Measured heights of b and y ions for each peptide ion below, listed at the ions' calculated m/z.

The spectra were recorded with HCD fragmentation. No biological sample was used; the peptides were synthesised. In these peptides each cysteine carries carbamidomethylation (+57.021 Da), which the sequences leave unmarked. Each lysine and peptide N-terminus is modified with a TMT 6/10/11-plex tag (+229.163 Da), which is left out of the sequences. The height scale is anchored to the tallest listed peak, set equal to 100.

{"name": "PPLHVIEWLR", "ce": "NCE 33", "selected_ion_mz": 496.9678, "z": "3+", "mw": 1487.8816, "mz": [175.119, 288.203, 327.223, 337.713, 387.247, 424.276, 443.789, 474.282, 476.772, 508.311, 537.360, 603.325, 674.419, 716.409, 773.487, 815.477, 952.536], "intensity": [10, 2, 5, 100, 21, 1, 4, 13, 11, 7, 86, 23, 13, 52, 1, 28, 2], "annotation": ["y1", "y2", "b1", "b4++", "b5++", "b2", "b6++", "y3", "y7++", "b7++", "b3", "y4", "b4", "y5", "b5", "y6", "y7"]}

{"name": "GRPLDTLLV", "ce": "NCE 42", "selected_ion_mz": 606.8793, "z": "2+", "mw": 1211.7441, "mz": [118.086, 231.170, 287.192, 327.218, 384.732, 435.256, 443.293, 491.798, 548.340, 653.430, 768.457, 869.504, 982.588], "intensity": [4, 11, 2, 4, 100, 34, 6, 28, 10, 1, 19, 11, 9], "annotation": ["y1", "y2", "b1", "b4++", "b5++", "b6++", "b2", "b7++", "b8++", "b4", "b5", "b6", "b7"]}

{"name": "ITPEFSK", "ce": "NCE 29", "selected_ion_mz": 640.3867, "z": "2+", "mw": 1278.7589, "mz": [343.254, 376.276, 418.739, 444.302, 463.308, 469.263, 610.376, 670.397, 739.419, 817.466, 836.472, 904.498, 937.519], "intensity": [65, 12, 2, 76, 9, 8, 16, 13, 5, 5, 100, 5, 67], "annotation": ["b1", "y1", "y5++", "b2", "y2", "y6++", "y3", "b4", "y4", "b5", "y5", "b6", "y6"]}

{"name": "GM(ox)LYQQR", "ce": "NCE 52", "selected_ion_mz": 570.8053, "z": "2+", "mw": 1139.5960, "mz": [175.119, 287.192, 303.178, 431.236, 434.227, 547.311, 594.299, 707.383, 710.374], "intensity": [100, 49, 16, 9, 28, 10, 16, 12, 2], "annotation": ["y1", "b1", "y2", "y3", "b2", "b3", "y4", "y5", "b4"]}

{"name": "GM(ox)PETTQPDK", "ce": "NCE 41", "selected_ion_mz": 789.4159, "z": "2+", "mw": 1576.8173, "mz": [287.192, 376.276, 434.227, 491.303, 588.355, 660.322, 716.414, 817.462, 862.418, 918.509, 990.476, 1144.605], "intensity": [29, 100, 20, 2, 99, 3, 12, 14, 2, 15, 5, 25], "annotation": ["b1", "y1", "b2", "y2", "y3", "b4", "y4", "y5", "b6", "y6", "b7", "y8"]}